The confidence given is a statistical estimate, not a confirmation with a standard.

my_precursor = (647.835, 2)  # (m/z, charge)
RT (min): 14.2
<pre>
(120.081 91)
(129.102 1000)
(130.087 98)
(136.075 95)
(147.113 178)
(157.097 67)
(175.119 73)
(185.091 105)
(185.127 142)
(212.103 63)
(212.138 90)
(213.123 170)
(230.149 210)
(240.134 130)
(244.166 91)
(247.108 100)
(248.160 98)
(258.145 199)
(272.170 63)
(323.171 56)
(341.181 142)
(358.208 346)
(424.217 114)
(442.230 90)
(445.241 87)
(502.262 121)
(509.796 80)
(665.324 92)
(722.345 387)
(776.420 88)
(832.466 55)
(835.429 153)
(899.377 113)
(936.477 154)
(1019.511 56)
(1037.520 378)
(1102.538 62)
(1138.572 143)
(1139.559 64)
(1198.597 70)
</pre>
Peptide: (+57.02)-VTTTIGYGSPNK - 80%
Neutral mass: 1293.655 Da
Fragment matches: 147.113 y1+; 358.208 y3+; 445.241 y4+; 502.262 y5+; 665.324 y6+; 722.345 y7+; 835.429 y8+; 936.477 y9+; 1037.520 y10+; 1138.572 y11+; 157.097 b1+; 258.145 b2+; 130.087 y1-NH3+; 1019.511 y10-H2O+; 240.134 b2-H2O+; 341.181 b3-H2O+; 442.230 b4-H2O+; 129.102 a1+; 230.149 a2+; 185.091 internal-SP; 212.103 internal-PN; 136.075 immonium Y

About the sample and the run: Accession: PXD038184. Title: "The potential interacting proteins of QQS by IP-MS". The sample comes from Arabidopsis thaliana. Sample conditions: material: anthers; time: flower stage 12-15; extract: immunoprecipitate. Digest: trypsin. Which instrument and fragmentation? LTQ and HCD.